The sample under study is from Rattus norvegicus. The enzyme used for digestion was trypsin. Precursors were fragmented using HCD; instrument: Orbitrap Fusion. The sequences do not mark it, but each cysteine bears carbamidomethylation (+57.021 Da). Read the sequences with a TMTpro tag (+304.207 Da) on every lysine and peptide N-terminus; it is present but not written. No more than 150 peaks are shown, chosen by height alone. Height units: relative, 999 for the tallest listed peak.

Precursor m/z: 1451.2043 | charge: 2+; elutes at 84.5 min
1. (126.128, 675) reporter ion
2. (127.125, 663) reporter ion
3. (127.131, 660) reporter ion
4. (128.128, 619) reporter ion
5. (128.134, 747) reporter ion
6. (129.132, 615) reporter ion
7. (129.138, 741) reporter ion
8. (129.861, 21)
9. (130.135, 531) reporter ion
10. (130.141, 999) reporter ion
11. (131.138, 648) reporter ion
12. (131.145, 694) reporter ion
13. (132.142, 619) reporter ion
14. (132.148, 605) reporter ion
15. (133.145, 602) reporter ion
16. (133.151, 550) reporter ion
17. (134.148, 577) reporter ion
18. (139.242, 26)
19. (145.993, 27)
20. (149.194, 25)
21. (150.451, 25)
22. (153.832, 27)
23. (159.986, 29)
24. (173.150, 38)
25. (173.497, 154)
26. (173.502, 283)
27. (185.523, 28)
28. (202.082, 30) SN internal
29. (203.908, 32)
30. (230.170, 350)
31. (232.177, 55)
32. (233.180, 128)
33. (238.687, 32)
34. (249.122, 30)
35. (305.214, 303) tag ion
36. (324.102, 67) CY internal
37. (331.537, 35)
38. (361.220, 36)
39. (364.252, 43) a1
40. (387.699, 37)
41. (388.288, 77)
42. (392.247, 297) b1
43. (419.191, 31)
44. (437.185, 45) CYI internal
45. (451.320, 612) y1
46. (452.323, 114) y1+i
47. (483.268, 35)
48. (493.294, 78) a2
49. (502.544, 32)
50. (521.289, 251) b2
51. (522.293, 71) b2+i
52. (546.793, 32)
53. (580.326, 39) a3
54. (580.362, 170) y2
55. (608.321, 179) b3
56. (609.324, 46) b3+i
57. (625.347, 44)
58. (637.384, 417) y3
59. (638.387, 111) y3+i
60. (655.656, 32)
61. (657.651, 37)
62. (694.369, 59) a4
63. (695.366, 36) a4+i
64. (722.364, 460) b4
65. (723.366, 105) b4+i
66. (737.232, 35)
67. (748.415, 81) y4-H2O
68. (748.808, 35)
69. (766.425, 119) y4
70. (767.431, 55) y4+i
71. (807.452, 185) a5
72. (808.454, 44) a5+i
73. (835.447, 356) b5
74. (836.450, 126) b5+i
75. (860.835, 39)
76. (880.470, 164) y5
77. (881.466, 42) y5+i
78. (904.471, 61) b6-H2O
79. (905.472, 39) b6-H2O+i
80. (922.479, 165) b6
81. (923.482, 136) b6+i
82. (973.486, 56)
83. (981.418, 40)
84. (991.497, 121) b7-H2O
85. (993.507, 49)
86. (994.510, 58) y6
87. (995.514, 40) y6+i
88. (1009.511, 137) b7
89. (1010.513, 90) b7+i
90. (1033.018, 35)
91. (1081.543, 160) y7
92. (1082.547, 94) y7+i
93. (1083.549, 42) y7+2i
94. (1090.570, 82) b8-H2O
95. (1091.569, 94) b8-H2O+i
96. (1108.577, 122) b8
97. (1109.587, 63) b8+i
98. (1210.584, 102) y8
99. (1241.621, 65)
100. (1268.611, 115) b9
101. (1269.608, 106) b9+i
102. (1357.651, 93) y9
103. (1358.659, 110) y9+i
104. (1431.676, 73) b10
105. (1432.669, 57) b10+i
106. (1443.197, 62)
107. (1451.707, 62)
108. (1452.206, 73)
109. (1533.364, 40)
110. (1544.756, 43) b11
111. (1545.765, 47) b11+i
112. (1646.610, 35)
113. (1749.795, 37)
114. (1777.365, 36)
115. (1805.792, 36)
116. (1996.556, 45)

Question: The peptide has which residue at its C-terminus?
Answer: K, lysine.

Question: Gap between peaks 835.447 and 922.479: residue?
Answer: A difference of 87.032 is observed; it matches serine (S), residue mass 87.032.

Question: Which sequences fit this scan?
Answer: SESNLSSVCYIFESNNEGEK (prob. 0.99)

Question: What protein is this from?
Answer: Adaptor protein, phosphotyrosine interacting with PH domain and leucine zipper 1 (Appl1, A0ABK0M7T7), residues 607 to 626.

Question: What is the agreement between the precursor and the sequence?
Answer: Expected m/z 1451.2070; deviation -1.9 ppm.